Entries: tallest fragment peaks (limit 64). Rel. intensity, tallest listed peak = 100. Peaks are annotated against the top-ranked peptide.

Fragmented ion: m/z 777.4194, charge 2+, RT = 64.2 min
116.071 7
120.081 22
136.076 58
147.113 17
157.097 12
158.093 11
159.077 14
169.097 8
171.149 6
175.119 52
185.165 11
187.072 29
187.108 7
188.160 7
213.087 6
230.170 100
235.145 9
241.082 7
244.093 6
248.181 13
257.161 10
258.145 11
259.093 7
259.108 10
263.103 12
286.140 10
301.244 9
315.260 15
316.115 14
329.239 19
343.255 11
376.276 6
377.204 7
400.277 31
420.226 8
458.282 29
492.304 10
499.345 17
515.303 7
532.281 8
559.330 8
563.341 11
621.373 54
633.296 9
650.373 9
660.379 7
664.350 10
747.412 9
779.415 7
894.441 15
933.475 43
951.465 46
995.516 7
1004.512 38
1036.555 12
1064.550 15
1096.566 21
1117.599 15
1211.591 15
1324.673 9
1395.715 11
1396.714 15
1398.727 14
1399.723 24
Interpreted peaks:
- 230.170: intact tag
- 136.076: imm Y
- 621.373: y5
- 175.119: y1
- 933.475: b7
- 1004.512: b8
- 458.282: b2
- 1096.566: y10
- 315.260: a1
- 1211.591: y11
- 1117.599: b9
- 343.255: b1
- 158.093: y1-17
- 257.161: y2-17
- 747.412: b5
- 559.330: b3
- 420.226: y3-17
- 995.516: y9
- 660.379: b4
Call: (tmt)-LDTTSADAIYVR (99%)
Precursor mass error: -3.7 ppm
Explained intensity: 48%
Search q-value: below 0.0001
Precursor neutral mass: 1552.824 Da

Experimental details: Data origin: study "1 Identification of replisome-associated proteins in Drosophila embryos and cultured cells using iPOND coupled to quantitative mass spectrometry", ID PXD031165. The sample material stems from Drosophila melanogaster. Recorded for this sample: extract: iPOND streptavidin pull-down of EdU-labelled nascent chromatin; multiplexed conditions: EdU pulse and thymidine chase replicates. Digestion: trypsin. Which fragmentation method? HCD.